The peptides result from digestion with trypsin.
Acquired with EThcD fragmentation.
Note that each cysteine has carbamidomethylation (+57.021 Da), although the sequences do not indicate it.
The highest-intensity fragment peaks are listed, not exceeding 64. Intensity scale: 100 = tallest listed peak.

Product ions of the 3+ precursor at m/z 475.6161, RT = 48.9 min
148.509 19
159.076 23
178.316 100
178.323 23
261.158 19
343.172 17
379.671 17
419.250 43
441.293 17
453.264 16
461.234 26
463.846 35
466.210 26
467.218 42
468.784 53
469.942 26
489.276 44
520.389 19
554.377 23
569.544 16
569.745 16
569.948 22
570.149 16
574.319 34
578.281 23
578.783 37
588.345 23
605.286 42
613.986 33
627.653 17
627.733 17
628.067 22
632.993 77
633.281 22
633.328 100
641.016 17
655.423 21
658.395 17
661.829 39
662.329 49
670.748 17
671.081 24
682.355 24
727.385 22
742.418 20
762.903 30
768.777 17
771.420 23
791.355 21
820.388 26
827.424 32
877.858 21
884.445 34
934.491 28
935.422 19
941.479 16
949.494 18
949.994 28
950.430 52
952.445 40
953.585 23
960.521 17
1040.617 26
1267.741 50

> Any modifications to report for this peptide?
Nope.

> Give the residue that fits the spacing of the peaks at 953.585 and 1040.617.
The interval measures 87.032 and matches serine (S), residue mass 87.032.

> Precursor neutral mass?
1423.826 Da. Working: subtract the proton mass 1.00728 from the m/z, then multiply by 3.

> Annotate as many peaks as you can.
489.28	y4
588.35	y5
771.42	z7
419.25	b8++
468.78	b9++
441.29	c4
554.38	c5
655.42	c6
953.59	c9
1040.62	c10
1267.74	c12
469.94	p-NH3+++

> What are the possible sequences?
- LRPGLTAQVSLNR - very strong